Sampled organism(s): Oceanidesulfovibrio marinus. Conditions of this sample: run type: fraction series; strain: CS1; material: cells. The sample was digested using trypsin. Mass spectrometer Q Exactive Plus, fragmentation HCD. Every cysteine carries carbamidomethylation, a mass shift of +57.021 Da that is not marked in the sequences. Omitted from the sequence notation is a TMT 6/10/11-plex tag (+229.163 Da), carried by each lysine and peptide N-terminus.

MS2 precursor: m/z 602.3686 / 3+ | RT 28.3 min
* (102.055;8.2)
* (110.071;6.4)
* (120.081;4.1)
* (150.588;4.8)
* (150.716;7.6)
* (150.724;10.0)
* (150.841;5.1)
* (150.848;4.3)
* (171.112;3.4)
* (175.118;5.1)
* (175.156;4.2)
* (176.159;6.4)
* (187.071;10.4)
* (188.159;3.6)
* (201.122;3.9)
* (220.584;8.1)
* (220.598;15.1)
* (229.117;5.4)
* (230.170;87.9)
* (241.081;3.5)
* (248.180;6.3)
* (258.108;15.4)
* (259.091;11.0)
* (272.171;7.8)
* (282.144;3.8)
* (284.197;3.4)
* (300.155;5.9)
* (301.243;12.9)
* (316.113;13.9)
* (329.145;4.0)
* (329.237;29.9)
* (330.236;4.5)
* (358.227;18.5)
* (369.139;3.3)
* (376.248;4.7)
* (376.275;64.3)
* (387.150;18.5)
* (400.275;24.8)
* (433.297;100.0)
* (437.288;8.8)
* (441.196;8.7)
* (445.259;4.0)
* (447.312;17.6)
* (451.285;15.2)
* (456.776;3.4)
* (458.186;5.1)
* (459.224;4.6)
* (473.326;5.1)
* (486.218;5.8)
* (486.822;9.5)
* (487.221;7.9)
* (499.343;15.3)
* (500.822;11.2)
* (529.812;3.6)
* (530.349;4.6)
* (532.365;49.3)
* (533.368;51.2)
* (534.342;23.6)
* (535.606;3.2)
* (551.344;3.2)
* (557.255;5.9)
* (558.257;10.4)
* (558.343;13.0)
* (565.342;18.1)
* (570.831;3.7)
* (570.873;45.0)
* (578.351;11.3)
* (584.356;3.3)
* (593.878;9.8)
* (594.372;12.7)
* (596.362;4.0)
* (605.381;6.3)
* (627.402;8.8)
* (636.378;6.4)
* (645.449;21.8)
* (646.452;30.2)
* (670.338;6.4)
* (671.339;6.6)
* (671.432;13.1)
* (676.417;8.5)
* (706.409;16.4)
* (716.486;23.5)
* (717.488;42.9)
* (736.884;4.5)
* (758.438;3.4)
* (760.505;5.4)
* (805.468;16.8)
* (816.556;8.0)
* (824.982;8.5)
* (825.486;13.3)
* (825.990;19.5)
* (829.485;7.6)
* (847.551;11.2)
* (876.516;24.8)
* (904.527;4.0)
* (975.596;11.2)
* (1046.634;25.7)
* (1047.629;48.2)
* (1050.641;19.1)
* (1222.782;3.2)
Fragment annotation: immonium E = 102.06; intact tag = 230.17; y1 = 376.28; y2 = 447.31; b3^2 = 451.29; b4^2 = 500.82; y3 = 534.34; b5^2 = 565.34; prec-H2O^3 = 596.36; y4 = 605.38; b7^2 = 636.38; y5 = 676.42; b9-H2O^2 = 706.41; y6 = 805.47; y7 = 904.53
Rank 1: KQWVEAASAK, probability 98%
Mods: only the fixed ones
Theoretical neutral mass: 1804.0816 Da
Precursor mass error: +1.3 ppm
Intensity explained: 22%
Backbone bonds with an ion: 7 of 9
Stretches of unproven order: K1-W3